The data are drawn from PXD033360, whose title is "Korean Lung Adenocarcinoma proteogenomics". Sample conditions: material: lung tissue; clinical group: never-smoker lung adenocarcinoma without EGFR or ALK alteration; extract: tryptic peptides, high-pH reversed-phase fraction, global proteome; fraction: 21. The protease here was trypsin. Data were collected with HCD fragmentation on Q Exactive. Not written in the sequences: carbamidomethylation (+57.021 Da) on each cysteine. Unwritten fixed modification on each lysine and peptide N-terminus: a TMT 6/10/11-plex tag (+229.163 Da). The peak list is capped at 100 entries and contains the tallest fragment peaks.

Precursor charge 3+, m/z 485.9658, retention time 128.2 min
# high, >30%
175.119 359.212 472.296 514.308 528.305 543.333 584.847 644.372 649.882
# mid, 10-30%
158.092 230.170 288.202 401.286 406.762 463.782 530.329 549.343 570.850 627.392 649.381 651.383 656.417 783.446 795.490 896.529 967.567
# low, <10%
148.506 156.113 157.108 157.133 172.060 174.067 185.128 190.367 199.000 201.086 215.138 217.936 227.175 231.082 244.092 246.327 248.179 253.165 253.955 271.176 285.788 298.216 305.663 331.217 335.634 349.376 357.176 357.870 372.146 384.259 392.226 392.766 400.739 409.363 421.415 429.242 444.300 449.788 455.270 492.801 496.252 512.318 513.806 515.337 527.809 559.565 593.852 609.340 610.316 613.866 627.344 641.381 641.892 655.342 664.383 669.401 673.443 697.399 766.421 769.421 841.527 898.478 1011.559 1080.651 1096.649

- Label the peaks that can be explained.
  528.305 -> b7++, 543.333 -> b3+, 175.119 -> y1+, 472.296 -> b2+, 359.212 -> b1+, 584.847 -> b8++, 644.372 -> y5+, 401.286 -> y3+, 549.343 -> y9++, 783.446 -> y6-NH3+, 158.092 -> y1-NH3+, 230.170 -> cleaved tag, 656.417 -> b4+, 463.782 -> b6++, 530.329 -> y4+, 896.529 -> y7-NH3+, 967.567 -> y8-NH3+, 795.490 -> b5-NH3+, 288.202 -> y2+, 406.762 -> b5++, 627.344 -> y5-NH3+, 331.217 -> a1+, 444.300 -> a2+, 271.176 -> y2-NH3+, 515.337 -> a3+, 185.128 -> int(LA), 512.318 -> y4-H2O+, 244.092 -> int(NE), 1080.651 -> y9-NH3+, 492.801 -> y8++, 400.739 -> y6++, 157.133 -> int(LA-CO), 357.176 -> int(NEL), 384.259 -> y3-NH3+, 392.226 -> y6-NH3++, 455.270 -> b6-NH3++, 157.108 -> y1-H2O+, 227.175 -> int(LI)

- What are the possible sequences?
  ELALRNELIR (high)

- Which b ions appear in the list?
  b1, b2, b3, b4, b5, b6, b7 and b8.

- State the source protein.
  Spectrin beta chain, erythrocytic (SPTB, P11277), residues 407 to 416 (not unique: other genes encoding it, 1).

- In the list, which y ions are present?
  y1, y2, y3, y4, y5, y6, y8 and y9.